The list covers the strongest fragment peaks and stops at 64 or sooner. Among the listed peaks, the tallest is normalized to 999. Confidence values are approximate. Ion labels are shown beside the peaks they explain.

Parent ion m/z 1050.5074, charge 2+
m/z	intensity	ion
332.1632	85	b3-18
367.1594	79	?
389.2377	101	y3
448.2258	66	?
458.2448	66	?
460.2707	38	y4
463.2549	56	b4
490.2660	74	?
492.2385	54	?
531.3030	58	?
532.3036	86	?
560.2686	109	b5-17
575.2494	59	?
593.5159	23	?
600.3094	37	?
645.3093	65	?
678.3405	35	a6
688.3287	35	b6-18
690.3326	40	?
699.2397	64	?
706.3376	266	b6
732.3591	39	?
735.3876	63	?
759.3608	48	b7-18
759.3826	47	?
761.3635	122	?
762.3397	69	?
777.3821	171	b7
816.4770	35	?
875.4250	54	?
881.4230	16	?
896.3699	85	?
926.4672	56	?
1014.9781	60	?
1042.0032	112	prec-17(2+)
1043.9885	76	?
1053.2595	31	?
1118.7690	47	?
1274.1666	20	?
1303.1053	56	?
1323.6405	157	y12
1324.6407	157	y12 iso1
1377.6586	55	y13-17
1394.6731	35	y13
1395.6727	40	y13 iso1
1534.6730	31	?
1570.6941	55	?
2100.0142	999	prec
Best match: YSVLNEAPSSYQTEAALEK (90%)
Mods: none
Chemical formula: C92H142N22O34
Theoretical neutral mass: 2099.0059 Da
Precursor mass error: -2.7 ppm
Matched intensity: 59%
Bonds covered: 5 of 18
Protein match: Type I restriction enzyme endonuclease subunit (Fjoh_4396, A5FBL4)
Protein positions: 25-43
Taxon: Flavobacterium johnsoniae
Precursor neutral mass: 2099.000 Da
Stretches of unproven order: Y1-L4, N5-E6, P8-A15, L17-K19

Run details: The sample was obtained from Flavobacterium johnsoniae. Recorded for this sample: medium: CYE medium. Peptides were generated by digestion with trypsin. Measurements were performed with timsTOF Pro as the instrument.